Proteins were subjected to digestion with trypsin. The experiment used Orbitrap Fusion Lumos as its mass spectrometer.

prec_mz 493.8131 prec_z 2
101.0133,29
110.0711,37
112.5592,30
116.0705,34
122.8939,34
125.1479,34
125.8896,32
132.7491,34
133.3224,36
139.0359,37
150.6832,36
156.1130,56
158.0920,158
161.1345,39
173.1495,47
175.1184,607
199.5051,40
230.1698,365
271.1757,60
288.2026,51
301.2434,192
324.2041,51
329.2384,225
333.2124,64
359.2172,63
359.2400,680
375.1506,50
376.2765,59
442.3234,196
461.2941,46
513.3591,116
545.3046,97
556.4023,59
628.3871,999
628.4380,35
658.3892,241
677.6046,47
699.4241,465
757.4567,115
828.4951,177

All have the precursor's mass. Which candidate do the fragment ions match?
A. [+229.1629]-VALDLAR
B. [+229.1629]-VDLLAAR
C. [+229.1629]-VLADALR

C
Matched b and y ions stand at 6 for A, 3 for B and 10 for C.

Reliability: very high
Peak annotations: 628.3871 -> b4; 359.2400 -> y3; 175.1184 -> y1; 699.4241 -> b5; 230.1698 -> tag ion; 658.3892 -> y6; 329.2384 -> b1; 442.3234 -> b2; 301.2434 -> a1; 158.0920 -> y1-17; 513.3591 -> b3; 545.3046 -> y5; 271.1757 -> y2-17; 288.2026 -> y2